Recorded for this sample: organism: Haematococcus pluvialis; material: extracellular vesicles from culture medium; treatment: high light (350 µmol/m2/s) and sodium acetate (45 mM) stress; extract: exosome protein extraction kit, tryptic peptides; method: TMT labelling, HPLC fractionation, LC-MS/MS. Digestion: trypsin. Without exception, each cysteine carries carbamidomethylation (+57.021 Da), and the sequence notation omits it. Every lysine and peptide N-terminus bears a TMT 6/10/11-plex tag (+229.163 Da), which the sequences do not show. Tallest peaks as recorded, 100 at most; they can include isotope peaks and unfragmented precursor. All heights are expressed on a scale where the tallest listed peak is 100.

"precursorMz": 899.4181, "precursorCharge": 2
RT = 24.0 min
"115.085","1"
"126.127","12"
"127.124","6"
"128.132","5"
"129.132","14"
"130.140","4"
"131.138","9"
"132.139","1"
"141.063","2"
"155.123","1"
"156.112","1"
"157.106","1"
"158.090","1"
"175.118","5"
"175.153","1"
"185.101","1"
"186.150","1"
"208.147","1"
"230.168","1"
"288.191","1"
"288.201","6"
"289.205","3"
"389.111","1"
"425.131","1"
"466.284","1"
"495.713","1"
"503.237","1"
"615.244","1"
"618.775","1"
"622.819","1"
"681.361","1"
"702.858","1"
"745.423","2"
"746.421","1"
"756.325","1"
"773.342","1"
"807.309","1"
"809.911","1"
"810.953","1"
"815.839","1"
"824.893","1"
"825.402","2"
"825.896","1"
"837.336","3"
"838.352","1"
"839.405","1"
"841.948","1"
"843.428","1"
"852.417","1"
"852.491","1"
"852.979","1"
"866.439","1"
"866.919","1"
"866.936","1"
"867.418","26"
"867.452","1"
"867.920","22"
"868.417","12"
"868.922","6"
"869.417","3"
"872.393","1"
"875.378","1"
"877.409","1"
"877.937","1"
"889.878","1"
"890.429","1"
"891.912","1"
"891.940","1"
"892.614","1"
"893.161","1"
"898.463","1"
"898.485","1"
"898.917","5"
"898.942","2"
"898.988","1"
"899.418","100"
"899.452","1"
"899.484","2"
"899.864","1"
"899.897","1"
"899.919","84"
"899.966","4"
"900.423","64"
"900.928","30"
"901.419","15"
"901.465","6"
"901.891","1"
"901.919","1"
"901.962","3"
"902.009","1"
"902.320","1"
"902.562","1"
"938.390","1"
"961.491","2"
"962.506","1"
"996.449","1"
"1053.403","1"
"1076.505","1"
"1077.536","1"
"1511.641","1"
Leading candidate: GCM(ox)QDTDLSAADLR
ID confidence: 0.99
Formula: C68[13C]4H121N20[15N]O28S2; Calculated mass: 1796.8236 Da; Mass error: -1.1 ppm; Intensity explained: 48%; Backbone bonds with an ion: 7 of 13; Measured neutral mass: 1796.822 Da
Assigned peaks:
126.127	reporter
127.124	reporter
128.132	reporter
129.132	reporter
130.140	reporter
131.138	reporter
157.106	y1-H2O
158.090	y1-NH3
175.118	y1
230.168	cleaved tag
288.201	y2
289.205	y2 13C
745.423	y7
746.421	y7 13C
756.325	y13 2+
773.342	b5-CH4SO
837.336	b5
843.428	y8-NH3
867.418	parent-CH4SO 2+
867.920	parent-CH4SO 2+ 13C
868.417	parent-CH4SO 2+ 13C2
868.922	parent-CH4SO 2+ 13C3
890.429	parent-H2O 2+
899.418	parent 2+
938.390	b6
961.491	y9
1053.403	b7
1076.505	y10
1511.641	y13